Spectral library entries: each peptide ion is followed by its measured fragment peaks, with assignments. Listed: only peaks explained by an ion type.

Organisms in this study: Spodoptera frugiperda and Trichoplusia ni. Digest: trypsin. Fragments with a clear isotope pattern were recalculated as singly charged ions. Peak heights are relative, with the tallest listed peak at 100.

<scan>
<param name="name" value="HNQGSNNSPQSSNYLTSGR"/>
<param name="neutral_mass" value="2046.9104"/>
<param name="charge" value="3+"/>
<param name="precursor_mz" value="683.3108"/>
<mz_values>110.072 136.076 158.092 175.119 198.124 202.082 226.119 232.140 235.083 243.110 252.109 295.140 302.146 313.151 319.173 362.157 380.171 420.221 437.188 506.211 533.305 596.292 620.251 621.238 638.263 696.369 735.284 752.307 810.409 821.325 822.318 839.338 880.420 897.443 919.363 967.452 984.475 1047.435 1095.511 1112.536 1134.457 1192.565 1209.587</mz_values>
<intensity_values>48 15 4 12 9 9 45 8 4 4 28 7 4 14 20 13 9 46 13 7 43 4 4 4 29 30 22 50 25 45 25 69 4 41 5 10 93 12 17 28 4 31 100</intensity_values>
<assignment>"imm H" "imm Y" "y1-NH3" "y1" "int(PQ-CO)" "int(SN)" "int(PQ)" "y2" "b2-NH3" "int(NQ)" "b2" "int(SPQ-H2O)" "y3-NH3" "int(SPQ)" "y3" "b3-H2O" "b3" "y4" "b4" "b5-H2O" "y5" "y11-H2O^2" "b6-H2O" "b6-NH3" "b6" "y6" "b7-NH3" "b7" "y7" "b8-H2O" "b8-NH3" "b8" "y8-NH3" "y8" "b9-NH3" "y9-NH3" "y9" "b10-NH3" "y10-NH3" "y10" "b11-NH3" "y11-NH3" "y11"</assignment>
</scan>
Confidence: 0.99